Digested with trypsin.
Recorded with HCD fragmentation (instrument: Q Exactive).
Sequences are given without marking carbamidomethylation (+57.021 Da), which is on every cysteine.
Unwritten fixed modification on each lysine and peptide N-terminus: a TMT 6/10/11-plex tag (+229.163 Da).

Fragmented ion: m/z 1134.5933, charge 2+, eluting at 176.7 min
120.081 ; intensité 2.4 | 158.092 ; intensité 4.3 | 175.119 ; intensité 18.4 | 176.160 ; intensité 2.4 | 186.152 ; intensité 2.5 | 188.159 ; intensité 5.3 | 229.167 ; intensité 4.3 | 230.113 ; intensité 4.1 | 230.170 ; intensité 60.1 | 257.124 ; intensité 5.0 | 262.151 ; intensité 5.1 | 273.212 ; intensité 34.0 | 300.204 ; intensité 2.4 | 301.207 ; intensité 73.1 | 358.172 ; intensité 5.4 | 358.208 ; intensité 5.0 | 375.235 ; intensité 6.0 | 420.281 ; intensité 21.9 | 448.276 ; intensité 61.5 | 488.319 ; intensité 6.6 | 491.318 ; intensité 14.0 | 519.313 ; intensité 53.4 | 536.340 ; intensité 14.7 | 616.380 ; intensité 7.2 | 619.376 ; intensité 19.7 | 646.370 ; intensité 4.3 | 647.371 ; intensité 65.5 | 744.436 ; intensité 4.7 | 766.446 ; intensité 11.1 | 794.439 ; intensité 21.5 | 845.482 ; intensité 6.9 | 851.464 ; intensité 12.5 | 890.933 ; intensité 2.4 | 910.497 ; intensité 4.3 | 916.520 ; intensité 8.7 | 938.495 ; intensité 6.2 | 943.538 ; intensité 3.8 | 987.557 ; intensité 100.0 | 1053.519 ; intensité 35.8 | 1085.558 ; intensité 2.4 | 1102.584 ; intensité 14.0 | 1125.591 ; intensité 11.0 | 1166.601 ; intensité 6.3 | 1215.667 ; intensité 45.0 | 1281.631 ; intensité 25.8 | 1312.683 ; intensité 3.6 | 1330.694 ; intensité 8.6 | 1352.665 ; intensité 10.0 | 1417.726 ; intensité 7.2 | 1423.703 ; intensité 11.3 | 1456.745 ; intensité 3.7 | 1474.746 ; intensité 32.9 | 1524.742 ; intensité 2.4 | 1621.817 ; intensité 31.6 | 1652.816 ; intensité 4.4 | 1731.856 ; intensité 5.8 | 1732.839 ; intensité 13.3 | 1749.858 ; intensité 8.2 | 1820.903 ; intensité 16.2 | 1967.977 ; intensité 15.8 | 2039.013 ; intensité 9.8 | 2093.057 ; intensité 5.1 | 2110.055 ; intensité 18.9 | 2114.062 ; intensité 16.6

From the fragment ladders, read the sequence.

Neutral precursor mass: 2267.172 Da, from m/z 1134.5933 at charge 2+.

y series, C-terminal end first, starting from the mass of water plus a proton (19.018):
y1 175.119: +156.101 = R
y2 262.151: +87.032 = S
y3 375.235: +113.084 = L/I
y4 488.319: +113.084 = L/I
y5 616.380: +128.061 = Q
y6 744.436: +128.056 = Q
y7 845.482: +101.046 = T
y8 916.520: +71.038 = A
y9 987.557: +71.037 = A
y10 1102.584: +115.027 = D
y11 1215.667: +113.083 = L/I
y12 1330.694: +115.027 = D
y13 1417.726: +87.032 = S
y14 1474.746: +57.020 = G
y15 1621.817: +147.071 = F
y17 1820.903: +199.086 = possibly A + Q
y18 1967.977: +147.074 = F
Final y -> MH+: 300.20 = A with the terminal +229.16

The b ions, taken from the N-terminus, build up from a proton (1.007):
b1 301.207: +300.200 = A with the terminal +229.16
b2 448.276: +147.069 = F
b3 519.313: +71.037 = A
b4 647.371: +128.058 = Q
b5 794.439: +147.068 = F
b6 851.464: +57.025 = G
b7 938.495: +87.031 = S
b8 1053.519: +115.024 = D
b9 1166.601: +113.082 = L/I
b10 1281.631: +115.030 = D
b11 1352.665: +71.034 = A
b12 1423.703: +71.038 = A
b13 1524.742: +101.039 = T
b14 1652.816: +128.074 = Q

Peptide matched to the spectrum: AFAQFGSDLDAATQQLLSR, computed mass 2267.175 Da. These steps cannot tell L from I.

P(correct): 0.99
Peak assignments:
- y1, 175.119
- y2, 262.151
- y3, 375.235
- y4, 488.319
- y5, 616.380
- y6, 744.436
- y7, 845.482
- y8, 916.520
- y9, 987.557
- y10, 1102.584
- y11, 1215.667
- y12, 1330.694
- y13, 1417.726
- y14, 1474.746
- y15, 1621.817
- y17, 1820.903
- y18, 1967.977
- b1, 301.207
- b2, 448.276
- b3, 519.313
- b4, 647.371
- b5, 794.439
- b6, 851.464
- b7, 938.495
- b8, 1053.519
- b9, 1166.601
- b10, 1281.631
- b11, 1352.665
- b12, 1423.703
- b13, 1524.742
- b14, 1652.816
- y1-NH3, 158.092
- y3-NH3, 358.208
- y10-NH3, 1085.558
- y12-H2O, 1312.683
- y14-H2O, 1456.745
- y16-H2O, 1731.856
- y16-NH3, 1732.839
- a1, 273.212
- a2, 420.281
- a3, 491.318
- a4, 619.376
- a5, 766.446
- a7, 910.497
- p-H2O 2+, 1125.591
- int. TQ, 230.113
- int. QQ, 257.124
- int. TQQ, 358.172
- imm F, 120.081
- tag ion, 230.170